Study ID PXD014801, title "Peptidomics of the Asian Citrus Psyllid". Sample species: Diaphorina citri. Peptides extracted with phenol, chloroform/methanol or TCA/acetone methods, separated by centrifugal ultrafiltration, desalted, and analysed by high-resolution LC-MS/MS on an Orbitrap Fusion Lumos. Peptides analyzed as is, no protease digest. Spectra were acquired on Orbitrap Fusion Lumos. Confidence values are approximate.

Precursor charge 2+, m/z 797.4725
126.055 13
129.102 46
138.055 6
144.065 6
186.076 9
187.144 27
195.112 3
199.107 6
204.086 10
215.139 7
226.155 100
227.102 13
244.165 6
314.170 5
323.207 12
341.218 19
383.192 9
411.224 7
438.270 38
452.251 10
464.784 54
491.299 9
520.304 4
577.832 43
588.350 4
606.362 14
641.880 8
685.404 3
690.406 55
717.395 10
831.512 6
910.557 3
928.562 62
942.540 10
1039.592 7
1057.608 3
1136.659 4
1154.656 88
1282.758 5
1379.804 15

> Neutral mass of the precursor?
That works out to 1592.930 Da: (m/z − 1.00728) × 2.

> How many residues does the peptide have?
Its length is 15 residues.

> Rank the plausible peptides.
TIPKPEPPKPAPPPK (confidence 99%)

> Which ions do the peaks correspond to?
244.165 -> y2 +PK, 341.218 -> y3 +P, 438.270 -> y4 +P, 606.362 -> y6 +PA, 831.512 -> y8 +PK, 928.562 -> y9 +P, 464.784 -> y9^2+, 1057.608 -> y10 +E, 1154.656 -> y11 +P, 577.832 -> y11^2+, 1282.758 -> y12 +K, 641.880 -> y12^2+, 1379.804 -> y13 +P, 690.406 -> y13^2+, 215.139 -> b2 +TI, 129.102 -> y1-18, 226.155 -> y2-18, 323.207 -> y3-18, 1039.592 -> y10-18, 187.144 -> a2, 195.112 -> internal PP, 199.107 -> internal PE-28, 227.102 -> internal PE, 452.251 -> internal PKPE, 491.299 -> internal PPKPA, 588.350 -> internal PPKPAP

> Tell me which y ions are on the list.
y2, y3, y4, y6, y8, y9, y10, y11, y12 and y13.

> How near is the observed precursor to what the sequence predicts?
The calculated m/z equals 797.4718; accordingly, the error equals +0.9 ppm.

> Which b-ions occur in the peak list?
b2.